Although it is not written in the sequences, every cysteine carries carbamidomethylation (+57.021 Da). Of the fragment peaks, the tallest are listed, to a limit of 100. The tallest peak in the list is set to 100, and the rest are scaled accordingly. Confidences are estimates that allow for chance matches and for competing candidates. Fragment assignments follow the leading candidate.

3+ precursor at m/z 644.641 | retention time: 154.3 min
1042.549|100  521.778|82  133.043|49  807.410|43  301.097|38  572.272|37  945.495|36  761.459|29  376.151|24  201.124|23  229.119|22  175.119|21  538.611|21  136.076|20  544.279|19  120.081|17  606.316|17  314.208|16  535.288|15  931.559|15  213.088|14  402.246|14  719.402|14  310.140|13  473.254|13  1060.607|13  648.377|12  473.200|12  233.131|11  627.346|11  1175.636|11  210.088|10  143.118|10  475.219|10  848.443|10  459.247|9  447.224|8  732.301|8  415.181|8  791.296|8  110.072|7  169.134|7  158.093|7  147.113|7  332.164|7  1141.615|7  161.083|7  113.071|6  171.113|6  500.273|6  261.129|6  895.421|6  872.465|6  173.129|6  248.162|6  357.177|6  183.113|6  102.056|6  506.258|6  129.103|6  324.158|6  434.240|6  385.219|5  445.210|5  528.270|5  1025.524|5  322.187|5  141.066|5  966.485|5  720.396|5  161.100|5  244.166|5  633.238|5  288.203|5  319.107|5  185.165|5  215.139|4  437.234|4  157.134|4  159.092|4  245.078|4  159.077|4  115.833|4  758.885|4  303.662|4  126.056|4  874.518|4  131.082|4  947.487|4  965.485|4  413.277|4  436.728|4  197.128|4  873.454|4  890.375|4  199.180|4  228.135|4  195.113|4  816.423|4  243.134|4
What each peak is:
mz,ion
1042.549,y8
521.778,y8++
133.043,imm C(cam)
807.410,y13++
301.097,b3-H2O
572.272,int PPDYV
945.495,y7
376.151,int PDY
175.119,y1
538.611,y13+++
136.076,imm Y
120.081,imm F
606.316,y4
213.088,int PD
719.402,y5
310.140,int PPD
473.254,y7++
473.200,int PPDY
475.219,int PDYV
848.443,y6
459.247,y3
110.072,imm H
169.134,int VP-CO
158.093,y1-NH3
1141.615,y9
102.056,imm E
324.158,int PPE
1025.524,y8-NH3
322.187,y2
141.066,b2-H2O
319.107,b3
215.139,int EI-CO
159.077,b2
758.885,y12++
303.662,y4++
131.082,a2
197.128,int VP
890.375,b8
195.113,int PP
243.134,int EI
Likeliest peptide: ASCPPDYVPPEIFHFR
Assignment confidence: 0.99
Elemental formula: C90H126N22O24S
Matched intensity: 60%
Bonds covered: 12 of 15
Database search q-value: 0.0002
Source protein: dipeptidyl-peptidase IV (DPP9, A0A3Q2U8J3)
Location: 667-682
Species: Gallus gallus
Neutral mass: 1930.901 Da
Order taken from the database: A1-S2, P5-Y7

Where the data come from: Sample conditions: organism: Gallus gallus; fraction: high-pH fraction 7. Digestion enzyme: trypsin. The mass spectrometer used was Q Exactive, with HCD as the fragmentation method.